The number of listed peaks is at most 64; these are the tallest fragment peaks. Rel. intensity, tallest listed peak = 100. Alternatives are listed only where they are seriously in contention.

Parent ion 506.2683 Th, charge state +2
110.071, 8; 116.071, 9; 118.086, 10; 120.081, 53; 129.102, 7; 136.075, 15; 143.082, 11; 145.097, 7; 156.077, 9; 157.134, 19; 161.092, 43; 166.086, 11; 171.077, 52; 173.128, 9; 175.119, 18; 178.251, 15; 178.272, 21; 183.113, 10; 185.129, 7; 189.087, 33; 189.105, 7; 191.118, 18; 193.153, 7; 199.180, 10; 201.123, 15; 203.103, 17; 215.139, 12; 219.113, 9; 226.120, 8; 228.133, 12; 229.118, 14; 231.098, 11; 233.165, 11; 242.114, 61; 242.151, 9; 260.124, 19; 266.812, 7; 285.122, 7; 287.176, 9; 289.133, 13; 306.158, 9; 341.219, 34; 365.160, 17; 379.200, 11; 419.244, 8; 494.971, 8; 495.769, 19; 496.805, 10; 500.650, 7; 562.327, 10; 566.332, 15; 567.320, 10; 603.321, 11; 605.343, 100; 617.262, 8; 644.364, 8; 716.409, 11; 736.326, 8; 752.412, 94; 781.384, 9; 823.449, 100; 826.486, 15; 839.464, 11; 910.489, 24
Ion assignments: 120.081 is immonium F | 161.092 is a2 | 171.077 is b2-H2O | 173.128 is internal-SI-CO | 175.119 is y1 | 183.113 is internal-SI-H2O | 189.087 is b2 | 191.118 is internal-AF-CO | 201.123 is internal-SI | 219.113 is internal-AF | 242.114 is b3-H2O | 260.124 is b3 | 289.133 is y2-NH3 | 306.158 is y2 | 419.244 is y3 | 605.343 is y5 | 752.412 is y6 | 823.449 is y7 | 910.489 is y8
First choice: TSAFVSIMR
ID confidence: 0.99
Modified residues: none; Formula: C44H74N12O13S; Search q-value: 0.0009; From protein: Mitochondrial tRNA methylthiotransferase CDK5RAP1 (CDK5RAP1, Q96SZ6); Species: Homo sapiens

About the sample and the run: organism=Homo sapiens. The sample: clinical group: acute myeloid leukemia; extract: HLA-bound peptides (immunoprecipitation). There was no protease digestion in this experiment. Fragmentation | HCD.